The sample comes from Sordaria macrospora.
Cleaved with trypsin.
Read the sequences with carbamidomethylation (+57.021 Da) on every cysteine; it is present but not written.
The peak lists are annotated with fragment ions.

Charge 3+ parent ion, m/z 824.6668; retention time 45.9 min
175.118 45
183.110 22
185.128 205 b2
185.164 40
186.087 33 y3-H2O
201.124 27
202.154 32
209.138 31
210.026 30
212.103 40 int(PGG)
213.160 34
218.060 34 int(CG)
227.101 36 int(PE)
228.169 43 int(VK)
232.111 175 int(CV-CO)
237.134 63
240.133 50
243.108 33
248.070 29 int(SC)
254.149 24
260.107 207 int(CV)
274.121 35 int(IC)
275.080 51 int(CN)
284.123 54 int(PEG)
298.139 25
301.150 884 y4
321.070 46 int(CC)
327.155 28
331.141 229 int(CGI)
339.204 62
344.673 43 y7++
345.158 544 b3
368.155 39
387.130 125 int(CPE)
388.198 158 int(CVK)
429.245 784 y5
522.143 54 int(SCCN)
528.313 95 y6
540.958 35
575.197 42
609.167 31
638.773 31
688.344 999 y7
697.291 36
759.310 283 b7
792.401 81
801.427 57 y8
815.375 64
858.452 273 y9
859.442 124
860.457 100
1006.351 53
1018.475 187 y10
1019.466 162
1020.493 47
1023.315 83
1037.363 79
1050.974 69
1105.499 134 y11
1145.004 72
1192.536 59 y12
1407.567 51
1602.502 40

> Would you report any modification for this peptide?
No, nothing to report.

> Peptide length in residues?
Number of residues: 23.

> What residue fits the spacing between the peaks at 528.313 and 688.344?
A residue mass of 160.031, that of cysteine (C) with carbamidomethylation, matches the observed gap of 160.031.

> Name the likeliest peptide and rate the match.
{"AICPEGMSCCNSSCGICVKPGGA": "99%"}

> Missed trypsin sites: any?
No, none.

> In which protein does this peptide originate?
Uncharacterized protein (SMACR_01548, A0A8S9A1K7), residues 201 to 223.

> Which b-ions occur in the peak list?
b2, b3 and b7.